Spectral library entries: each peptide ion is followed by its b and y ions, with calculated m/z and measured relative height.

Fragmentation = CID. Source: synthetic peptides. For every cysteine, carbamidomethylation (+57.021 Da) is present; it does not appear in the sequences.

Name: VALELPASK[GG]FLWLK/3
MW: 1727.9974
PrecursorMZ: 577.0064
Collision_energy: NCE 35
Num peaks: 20
171.113 3 b(2)
260.197 23 y(2)
284.197 2 b(3)
413.239 2 b(4)
446.276 5 y(3)
474.787 1 y(6)++
512.295 1 b(9)++
518.303 4 y(7)++
526.324 5 b(5)
553.821 1 y(8)++
559.360 13 y(4)
602.348 28 y(9)++
658.890 23 y(10)++
706.429 3 y(5)
723.411 15 y(11)++
735.411 2 b(12)++
779.953 100 y(12)++
791.953 1 b(13)++
815.472 16 y(13)++
1203.688 2 y(9)

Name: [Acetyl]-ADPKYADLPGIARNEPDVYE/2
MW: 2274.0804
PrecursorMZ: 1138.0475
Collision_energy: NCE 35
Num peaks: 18
617.293 1 b(5)
622.272 3 y(5)
688.330 9 b(6)
751.314 1 y(6)
803.357 6 b(7)
933.455 4 b(17)++
982.989 1 b(18)++
1021.458 2 y(8)
1024.010 100 y(18)++
1064.521 2 b(19)++
1092.496 4 y(9)
1262.601 2 y(11)
1359.654 21 y(12)
1472.738 18 y(13)
1587.765 3 y(14)
1653.823 2 b(15)
1658.802 3 y(15)
1821.865 2 y(16)

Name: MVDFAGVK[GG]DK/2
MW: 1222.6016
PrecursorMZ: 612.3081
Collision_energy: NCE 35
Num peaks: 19
231.116 14 b(2)
262.140 32 y(2)
346.143 24 b(3)
493.212 13 b(4)
497.254 21 y(8)++
504.278 100 y(3)
539.255 2 b(9)++
546.788 9 y(9)++
564.249 26 b(5)
603.346 67 y(4)
621.270 5 b(6)
660.367 79 y(5)
720.339 61 b(7)
731.405 52 y(6)
878.473 24 y(7)
962.476 42 b(8)
993.500 65 y(8)
1077.503 29 b(9)
1092.568 5 y(9)

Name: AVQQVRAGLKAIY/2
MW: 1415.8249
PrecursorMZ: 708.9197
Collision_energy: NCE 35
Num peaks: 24
295.165 4 y(2)
299.171 5 b(3)
366.202 2 y(3)
427.230 4 b(4)
494.297 7 y(4)
526.298 22 b(5)
559.838 2 y(10)++
561.841 100 b(11)++
607.381 2 y(5)
618.383 83 b(12)++
623.867 11 y(11)++
664.403 3 y(6)
673.401 2 y(12)++
682.399 16 b(6)
735.440 3 y(7)
753.437 14 b(7)
810.458 9 b(8)
891.541 11 y(8)
923.542 44 b(9)
990.609 5 y(9)
1051.637 18 b(10)
1118.668 6 y(10)
1122.674 5 b(11)
1246.727 2 y(11)

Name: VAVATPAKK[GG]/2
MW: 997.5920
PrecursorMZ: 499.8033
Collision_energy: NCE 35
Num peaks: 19
171.113 15 b(2)
261.156 6 y(1)
270.181 17 b(3)
329.698 2 y(5)++
341.218 23 b(4)
369.729 3 b(8)++
389.251 4 y(2)
414.751 30 y(7)++
442.266 46 b(5)
450.269 9 y(8)++
460.288 6 y(3)
539.319 3 b(6)
557.341 100 y(4)
610.356 4 b(7)
658.388 47 y(5)
729.425 38 y(6)
738.451 4 b(8)
828.494 15 y(7)
899.531 1 y(8)

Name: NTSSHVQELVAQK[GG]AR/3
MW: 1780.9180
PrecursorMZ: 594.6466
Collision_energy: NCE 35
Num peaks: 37
175.119 5 y(1)
216.098 6 b(2)
244.651 2 y(3)++
246.156 16 y(2)
308.680 4 y(4)++
344.198 24 y(5)++
377.678 3 b(7)++
390.162 2 b(4)
393.733 18 y(6)++
442.199 16 b(8)++
450.275 6 y(7)++
488.294 44 y(3)
498.741 41 b(9)++
514.796 7 y(8)++
527.221 16 b(5)
548.275 54 b(10)++
583.794 89 b(11)++
616.353 60 y(4)
626.289 7 b(6)
628.359 7 y(10)++
647.823 4 b(12)++
687.390 100 y(5)
696.889 11 y(11)++
740.405 11 y(12)++
754.348 10 b(7)
768.892 26 b(13)++
783.921 38 y(13)++
786.458 30 y(6)
804.410 8 b(14)++
834.445 26 y(14)++
883.390 18 b(8)
899.542 3 y(7)
996.474 25 b(9)
1028.585 2 y(8)
1095.543 15 b(10)
1166.580 3 b(11)
1294.639 2 b(12)

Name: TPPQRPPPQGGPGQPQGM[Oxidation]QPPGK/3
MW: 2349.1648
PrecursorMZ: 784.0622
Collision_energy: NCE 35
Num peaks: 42
301.187 3 y(3)
398.240 19 y(4)
478.237 26 y(9)++
500.272 2 b(9)++
526.298 2 y(5)
528.783 1 b(10)++
557.294 4 b(11)++
580.320 46 b(5)
605.820 2 b(12)++
619.303 18 y(12)++
634.331 3 b(13)++
647.814 9 y(13)++
673.334 1 y(6)
676.325 12 y(14)++
677.373 3 b(6)
698.360 66 b(14)++
730.355 8 y(7)
740.354 1 y(15)++
746.886 3 b(15)++
788.880 3 y(16)++
810.916 7 b(16)++
837.407 3 y(17)++
858.414 2 y(8)
885.933 100 y(18)++
912.944 6 b(18)++
955.467 85 y(9)
963.984 4 y(19)++
976.973 45 b(19)++
999.537 8 b(9)
1025.500 5 b(20)++
1028.013 4 y(20)++
1056.558 4 b(10)
1074.026 1 b(21)++
1076.539 87 y(21)++
1083.525 2 y(10)
1102.537 4 b(22)++
1113.580 10 b(11)
1140.547 1 y(11)
1237.599 2 y(12)
1267.654 2 b(13)
1351.642 2 y(14)
1395.713 10 b(14)

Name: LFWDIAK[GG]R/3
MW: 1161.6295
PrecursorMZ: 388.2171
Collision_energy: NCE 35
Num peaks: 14
175.119 3 y(1)
209.132 1 y(2)++
244.651 4 y(3)++
261.160 19 b(2)
301.193 15 y(4)++
358.706 2 y(5)++
417.257 13 y(2)
451.746 100 y(6)++
488.294 12 y(3)
525.280 31 y(7)++
562.266 8 b(4)
601.378 3 y(4)
675.350 5 b(5)
716.405 1 y(5)

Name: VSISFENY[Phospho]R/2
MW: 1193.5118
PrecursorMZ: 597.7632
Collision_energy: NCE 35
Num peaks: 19
175.119 1 y(1)
187.108 4 b(2)
300.192 2 b(3)
387.224 11 b(4)
404.655 5 y(5)++
418.149 7 y(2)
448.171 6 y(6)++
504.713 84 y(7)++
532.192 24 y(3)
534.292 6 b(5)
548.229 17 y(8)++
661.234 23 y(4)
663.335 3 b(6)
777.378 2 b(7)
808.303 52 y(5)
895.335 100 y(6)
1008.419 14 y(7)
1020.407 2 b(8)
1095.451 4 y(8)

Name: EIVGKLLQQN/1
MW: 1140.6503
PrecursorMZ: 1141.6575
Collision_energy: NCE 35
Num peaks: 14
342.202 2 b(3)
389.178 1 y(3)
399.224 1 b(4)
502.262 2 y(4)
527.319 16 b(5)
615.346 5 y(5)
640.403 46 b(6)
743.441 11 y(6)
753.487 47 b(7)
800.462 68 y(7)
881.545 54 b(8)
899.531 36 y(8)
1009.604 100 b(9)
1012.615 5 y(9)